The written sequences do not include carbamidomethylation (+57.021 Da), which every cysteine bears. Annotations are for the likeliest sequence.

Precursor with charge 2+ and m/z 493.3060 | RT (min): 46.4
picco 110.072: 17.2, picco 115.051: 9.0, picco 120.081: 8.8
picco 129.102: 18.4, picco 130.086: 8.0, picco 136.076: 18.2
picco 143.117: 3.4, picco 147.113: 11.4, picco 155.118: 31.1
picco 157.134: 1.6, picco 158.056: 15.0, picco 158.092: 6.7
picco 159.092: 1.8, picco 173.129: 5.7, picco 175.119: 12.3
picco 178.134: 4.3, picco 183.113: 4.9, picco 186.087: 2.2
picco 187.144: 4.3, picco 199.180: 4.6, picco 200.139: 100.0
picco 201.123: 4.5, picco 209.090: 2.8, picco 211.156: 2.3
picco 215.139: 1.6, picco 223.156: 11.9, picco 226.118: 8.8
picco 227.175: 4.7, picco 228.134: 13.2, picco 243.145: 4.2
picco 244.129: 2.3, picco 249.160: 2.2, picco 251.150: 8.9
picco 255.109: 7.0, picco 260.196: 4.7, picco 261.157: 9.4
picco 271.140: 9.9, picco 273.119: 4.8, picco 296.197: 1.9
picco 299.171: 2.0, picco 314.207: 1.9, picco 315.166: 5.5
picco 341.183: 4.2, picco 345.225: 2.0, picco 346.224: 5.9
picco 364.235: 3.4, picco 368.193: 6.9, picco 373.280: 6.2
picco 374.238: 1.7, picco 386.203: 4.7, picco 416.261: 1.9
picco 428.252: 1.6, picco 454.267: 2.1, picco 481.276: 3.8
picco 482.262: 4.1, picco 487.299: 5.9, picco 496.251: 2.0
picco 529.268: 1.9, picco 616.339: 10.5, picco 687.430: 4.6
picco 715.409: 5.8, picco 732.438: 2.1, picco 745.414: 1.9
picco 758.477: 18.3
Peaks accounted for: y_1 +K = 147.113, y_2 +N = 261.157, y_3 +L = 374.238, y_6 +SIL = 687.430, b_1 +(+43.01)-A = 115.051, b_2 +A = 186.087, b_3 +L = 299.171, b_4 +S = 386.203, y_1-18 = 129.102, y_1-17 = 130.086, y_2-18 = 243.145, y_2-17 = 244.129, b_4-18 = 368.193, b_5-18 = 481.276, a_2 = 158.092
ID: (+43.01)-AALSILLNK
Assignment confidence: 0.40
Measured neutral mass: 984.597 Da

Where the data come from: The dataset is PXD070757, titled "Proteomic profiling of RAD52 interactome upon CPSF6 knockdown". Taxon: Homo sapiens. Recorded for this sample: strain: HEK293T; material: cells; genotype: control shRNA; extract: anti-FLAG immunoprecipitation. Digestion: trypsin. Instrument: Q Exactive, HCD.